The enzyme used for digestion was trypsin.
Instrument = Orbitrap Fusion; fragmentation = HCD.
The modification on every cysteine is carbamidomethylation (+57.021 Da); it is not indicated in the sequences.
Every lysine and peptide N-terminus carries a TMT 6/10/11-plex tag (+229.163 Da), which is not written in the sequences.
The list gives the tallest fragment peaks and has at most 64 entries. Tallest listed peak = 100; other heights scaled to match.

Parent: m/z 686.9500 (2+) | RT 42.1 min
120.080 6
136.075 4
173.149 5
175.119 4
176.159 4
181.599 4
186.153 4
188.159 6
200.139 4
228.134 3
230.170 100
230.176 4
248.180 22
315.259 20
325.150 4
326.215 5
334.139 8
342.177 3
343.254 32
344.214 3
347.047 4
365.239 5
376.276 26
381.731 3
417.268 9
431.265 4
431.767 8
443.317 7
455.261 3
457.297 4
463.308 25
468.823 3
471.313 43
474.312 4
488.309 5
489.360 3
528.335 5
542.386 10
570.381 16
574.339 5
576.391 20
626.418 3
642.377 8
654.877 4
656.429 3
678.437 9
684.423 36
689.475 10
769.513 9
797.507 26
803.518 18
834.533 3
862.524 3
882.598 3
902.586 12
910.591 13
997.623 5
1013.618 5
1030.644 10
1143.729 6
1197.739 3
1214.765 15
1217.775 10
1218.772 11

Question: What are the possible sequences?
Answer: LQVNLLSK
Certainty: 0.99

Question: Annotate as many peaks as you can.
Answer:
ion	m/z
QV-CO internal	200.139
QV internal	228.134
tag ion	230.170
a1+	315.259
QVN internal	342.177
b1+	343.254
y1+	376.276
a2+	443.317
QVNL internal	455.261
y2+	463.308
b2+	471.313
a3+	542.386
b3+	570.381
y3+	576.391
a4+	656.429
p-NH3++	678.437
b4+	684.423
y4+	689.475
a5+	769.513
b5+	797.507
y5+	803.518
a6+	882.598
y6+	902.586
b6+	910.591
b7+	997.623
y7-NH3+	1013.618
y7+	1030.644

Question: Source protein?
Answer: Kinase non-catalytic C-lobe domain-containing protein 1 (Kndc1, D4A8Q2), residues 1553 to 1560; it is shared, with other genes numbering 1.

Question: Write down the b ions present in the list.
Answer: b1, b2, b3, b4, b5, b6 and b7.